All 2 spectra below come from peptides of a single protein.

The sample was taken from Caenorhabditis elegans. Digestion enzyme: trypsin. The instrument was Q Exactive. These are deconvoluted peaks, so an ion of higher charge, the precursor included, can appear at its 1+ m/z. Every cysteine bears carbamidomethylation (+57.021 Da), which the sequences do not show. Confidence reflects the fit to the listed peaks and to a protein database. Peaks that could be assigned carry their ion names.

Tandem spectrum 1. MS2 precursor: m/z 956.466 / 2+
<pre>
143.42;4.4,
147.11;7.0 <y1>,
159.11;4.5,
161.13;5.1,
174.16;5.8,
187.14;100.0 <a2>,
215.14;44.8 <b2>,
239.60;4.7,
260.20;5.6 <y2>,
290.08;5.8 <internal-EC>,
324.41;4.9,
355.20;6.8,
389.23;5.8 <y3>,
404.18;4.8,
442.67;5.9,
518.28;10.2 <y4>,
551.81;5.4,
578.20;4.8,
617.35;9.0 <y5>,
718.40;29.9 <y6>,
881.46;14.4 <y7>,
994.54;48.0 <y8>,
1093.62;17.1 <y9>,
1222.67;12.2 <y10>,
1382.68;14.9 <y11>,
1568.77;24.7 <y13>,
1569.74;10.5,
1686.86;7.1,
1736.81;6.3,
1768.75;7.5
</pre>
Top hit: TLEGECEVLYTVEEIK
Estimated probability: 99%

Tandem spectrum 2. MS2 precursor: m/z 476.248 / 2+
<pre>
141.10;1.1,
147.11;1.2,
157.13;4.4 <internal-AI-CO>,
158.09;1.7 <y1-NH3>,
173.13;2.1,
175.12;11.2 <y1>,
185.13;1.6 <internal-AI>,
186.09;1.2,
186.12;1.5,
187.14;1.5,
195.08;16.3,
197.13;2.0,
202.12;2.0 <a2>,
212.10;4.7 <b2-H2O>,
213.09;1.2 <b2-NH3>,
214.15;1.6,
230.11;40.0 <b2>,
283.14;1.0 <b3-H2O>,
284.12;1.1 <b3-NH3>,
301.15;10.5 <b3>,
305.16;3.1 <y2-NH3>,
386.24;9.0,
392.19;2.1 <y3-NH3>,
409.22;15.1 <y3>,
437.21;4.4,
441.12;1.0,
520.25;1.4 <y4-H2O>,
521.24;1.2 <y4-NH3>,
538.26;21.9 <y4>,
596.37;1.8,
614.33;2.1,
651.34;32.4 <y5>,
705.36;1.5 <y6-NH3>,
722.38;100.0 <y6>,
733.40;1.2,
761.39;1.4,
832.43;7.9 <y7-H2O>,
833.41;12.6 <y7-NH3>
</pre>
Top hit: TQAIESFR
Estimated probability: 99%

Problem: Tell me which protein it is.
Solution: Vitellogenin-6 (vit-6, P18948).